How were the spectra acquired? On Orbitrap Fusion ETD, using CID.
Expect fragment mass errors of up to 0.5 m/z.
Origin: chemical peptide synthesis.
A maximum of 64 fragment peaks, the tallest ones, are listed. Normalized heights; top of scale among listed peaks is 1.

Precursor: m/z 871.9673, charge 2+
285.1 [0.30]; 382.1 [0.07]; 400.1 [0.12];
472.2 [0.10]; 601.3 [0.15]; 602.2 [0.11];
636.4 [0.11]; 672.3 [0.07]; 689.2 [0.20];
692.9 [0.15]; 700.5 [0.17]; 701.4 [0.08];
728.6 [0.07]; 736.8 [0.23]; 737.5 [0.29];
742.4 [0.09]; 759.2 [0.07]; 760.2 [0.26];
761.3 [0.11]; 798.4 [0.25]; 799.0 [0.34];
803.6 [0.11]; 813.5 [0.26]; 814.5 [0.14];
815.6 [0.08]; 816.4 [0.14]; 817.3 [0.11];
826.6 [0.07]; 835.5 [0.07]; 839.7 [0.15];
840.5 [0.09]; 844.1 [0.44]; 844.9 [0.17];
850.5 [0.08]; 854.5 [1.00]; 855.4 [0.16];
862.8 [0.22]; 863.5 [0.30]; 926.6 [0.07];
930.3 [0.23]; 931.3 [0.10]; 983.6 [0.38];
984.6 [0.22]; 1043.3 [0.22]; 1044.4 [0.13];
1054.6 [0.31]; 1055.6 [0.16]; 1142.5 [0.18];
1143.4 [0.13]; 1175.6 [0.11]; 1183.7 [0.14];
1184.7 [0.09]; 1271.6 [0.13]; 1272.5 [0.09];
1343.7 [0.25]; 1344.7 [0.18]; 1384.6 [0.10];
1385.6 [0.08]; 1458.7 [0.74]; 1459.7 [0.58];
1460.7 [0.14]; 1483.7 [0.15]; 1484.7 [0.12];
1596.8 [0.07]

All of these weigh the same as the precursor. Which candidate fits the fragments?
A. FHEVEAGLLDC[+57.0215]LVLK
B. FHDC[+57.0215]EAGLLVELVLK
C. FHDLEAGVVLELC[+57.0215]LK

The answer is B. Per candidate, the matched b and y ions number 12 for A, 28 for B and 10 for C.

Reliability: 90%
Assignments: {"b2": 285.1, "b3-H2O": 382.1, "b3": 400.1, "y4": 472.2, "y5": 601.3, "b11++": 636.4, "y12++": 672.3, "b5": 689.2, "b12++": 692.9, "y6": 700.5, "y6 isotope": 701.4, "b13++ or b6-H2O": 742.4, "b6": 760.2, "b6 isotope": 761.3, "y14++": 798.4, "y7": 813.5, "y7 isotope": 814.5, "parent-H2O++": 862.8, "y8": 926.6, "b8": 930.3, "b8 isotope": 931.3, "y9": 983.6, "y9 isotope": 984.6, "b9": 1043.3, "b9 isotope": 1044.4, "y10": 1054.6, "y10 isotope": 1055.6, "b10": 1142.5, "b10 isotope": 1143.4, "y11": 1183.7, "y11 isotope": 1184.7, "b11": 1271.6, "b11 isotope": 1272.5, "y12": 1343.7, "y12 isotope": 1344.7, "b12": 1384.6, "b12 isotope": 1385.6, "y13": 1458.7, "y13 isotope": 1459.7, "b13": 1483.7, "b13 isotope": 1484.7, "b14": 1596.8}